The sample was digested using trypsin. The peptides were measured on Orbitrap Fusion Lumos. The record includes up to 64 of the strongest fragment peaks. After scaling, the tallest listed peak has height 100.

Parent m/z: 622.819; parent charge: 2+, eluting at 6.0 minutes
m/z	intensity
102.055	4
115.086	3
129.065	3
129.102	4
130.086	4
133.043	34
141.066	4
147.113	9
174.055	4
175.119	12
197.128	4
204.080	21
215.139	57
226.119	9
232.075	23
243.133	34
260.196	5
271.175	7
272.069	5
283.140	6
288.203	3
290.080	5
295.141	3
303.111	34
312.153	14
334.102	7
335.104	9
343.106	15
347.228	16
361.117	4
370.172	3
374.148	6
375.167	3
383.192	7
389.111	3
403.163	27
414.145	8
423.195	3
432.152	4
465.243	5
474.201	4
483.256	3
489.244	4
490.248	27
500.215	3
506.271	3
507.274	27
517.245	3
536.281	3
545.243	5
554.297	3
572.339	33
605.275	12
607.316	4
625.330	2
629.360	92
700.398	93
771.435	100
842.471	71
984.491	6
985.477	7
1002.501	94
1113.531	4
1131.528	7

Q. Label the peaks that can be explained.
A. 102.055 -> E immonium, 129.065 -> internal AG, 129.102 -> y1-H2O, 130.086 -> y1-NH3, 133.043 -> C(cam) immonium, 147.113 -> y1, 204.080 -> internal C(cam)A-CO, 215.139 -> a2, 226.119 -> internal PQ, 232.075 -> internal C(cam)A, 243.133 -> b2, 260.196 -> y2, 272.069 -> internal EC(cam)-H2O, 283.140 -> internal GPQ, 290.080 -> internal EC(cam), 303.111 -> internal C(cam)AA, 343.106 -> internal EC(cam)A-H2O, 347.228 -> y3, 361.117 -> internal EC(cam)A, 370.172 -> internal GPQS, 374.148 -> internal C(cam)AAA, 375.167 -> a3, 403.163 -> b3, 432.152 -> internal EC(cam)AA, 474.201 -> b4, 517.245 -> a5, 545.243 -> b5, 572.339 -> y5, 629.360 -> y6, 700.398 -> y7, 771.435 -> y8, 842.471 -> y9, 984.491 -> y10-H2O, 985.477 -> y10-NH3, 1002.501 -> y10, 1113.531 -> y11-H2O

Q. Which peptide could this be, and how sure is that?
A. LEC(cam)AAAGPQSLK
Confidence in the match: confident
Alternative assignments: n/a

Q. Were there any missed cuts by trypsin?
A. Count: 0.

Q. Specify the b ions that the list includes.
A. b2, b3, b4 and b5.

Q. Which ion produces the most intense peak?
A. The peak at m/z 771.435 is the ion y8, which here means the last 8 residues (AAGPQSLK), charge 1+.

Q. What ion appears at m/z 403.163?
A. m/z 403.163 corresponds to b3, i.e. the first 3 residues (LEC), charge 1+.